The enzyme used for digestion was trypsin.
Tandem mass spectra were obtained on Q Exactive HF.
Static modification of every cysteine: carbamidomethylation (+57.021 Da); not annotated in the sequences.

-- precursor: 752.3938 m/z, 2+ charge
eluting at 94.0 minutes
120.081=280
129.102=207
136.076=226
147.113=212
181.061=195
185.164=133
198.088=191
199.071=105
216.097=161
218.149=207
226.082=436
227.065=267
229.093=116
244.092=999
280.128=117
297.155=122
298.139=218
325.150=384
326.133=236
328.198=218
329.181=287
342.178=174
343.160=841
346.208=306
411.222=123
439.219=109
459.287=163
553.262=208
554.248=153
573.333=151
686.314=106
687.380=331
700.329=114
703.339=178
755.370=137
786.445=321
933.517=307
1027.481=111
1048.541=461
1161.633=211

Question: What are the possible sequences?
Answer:
  QDVIDFVNNIQAK, very high, 99%

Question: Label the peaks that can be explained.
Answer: b2+ (244.092) | b3+ (343.160) | y9+ (1048.541) | b2-H2O+ (226.082) | b3-H2O+ (325.150) | y6+ (687.380) | y7+ (786.445) | y8+ (933.517) | y3+ (346.208) | y3-NH3+ (329.181) | Imm-F (120.081) | b2-NH3+ (227.065) | b3-NH3+ (326.133) | y3-H2O+ (328.198) | y1+ (147.113) | y10+ (1161.633) | b5-H2O+ (553.262) | y2+ (218.149) | y1-H2O+ (129.102) | int. NNI (342.178) | y4+ (459.287) | a2+ (216.097) | b5-NH3+ (554.248) | y5+ (573.333) | int. NN (229.093) | b6-H2O+ (700.329) | b9-H2O+ (1027.481) | b4-NH3+ (439.219)

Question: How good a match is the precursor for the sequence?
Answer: That is an error of +0.1 ppm, since the calculated m/z is 752.3937.

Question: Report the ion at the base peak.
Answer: For m/z 244.092, the assignment is b2+: the first 2 residues (QD), charge 1+.

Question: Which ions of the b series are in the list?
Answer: b2 and b3.

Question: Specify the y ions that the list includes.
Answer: y1, y2, y3, y4, y5, y6, y7, y8, y9 and y10.